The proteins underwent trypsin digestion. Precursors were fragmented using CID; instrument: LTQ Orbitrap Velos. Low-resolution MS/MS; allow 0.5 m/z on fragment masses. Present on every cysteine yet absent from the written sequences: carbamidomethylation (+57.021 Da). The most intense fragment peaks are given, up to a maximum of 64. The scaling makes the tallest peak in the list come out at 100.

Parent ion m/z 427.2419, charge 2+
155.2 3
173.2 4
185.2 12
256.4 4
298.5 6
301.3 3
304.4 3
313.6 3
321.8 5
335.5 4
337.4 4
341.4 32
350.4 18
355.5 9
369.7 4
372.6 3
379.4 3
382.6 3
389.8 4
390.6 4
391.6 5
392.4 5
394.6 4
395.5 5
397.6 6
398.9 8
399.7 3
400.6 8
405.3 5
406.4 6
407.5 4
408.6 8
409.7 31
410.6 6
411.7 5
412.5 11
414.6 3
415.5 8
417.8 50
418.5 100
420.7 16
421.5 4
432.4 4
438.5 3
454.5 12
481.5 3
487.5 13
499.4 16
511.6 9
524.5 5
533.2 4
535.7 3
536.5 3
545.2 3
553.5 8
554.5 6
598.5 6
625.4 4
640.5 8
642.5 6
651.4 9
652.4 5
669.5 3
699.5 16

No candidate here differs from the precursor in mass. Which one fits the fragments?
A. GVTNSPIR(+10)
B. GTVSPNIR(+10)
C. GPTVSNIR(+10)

C: GPTVSNIR(+10). b and y ions matched to peaks: 6 for A, 5 for B and 12 for C.

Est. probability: 0.99
What each peak is: 155.2 (b2); 185.2 (y1); 256.4 (b3); 298.5 (y2); 341.4 (y6-H2O^2); 350.4 (y6^2); 355.5 (b4); 398.9 (y7^2); 412.5 (y3); 418.5 (precursor-H2O^2); 481.5 (y4-H2O); 499.4 (y4); 598.5 (y5); 651.4 (b7-H2O); 669.5 (b7); 699.5 (y6)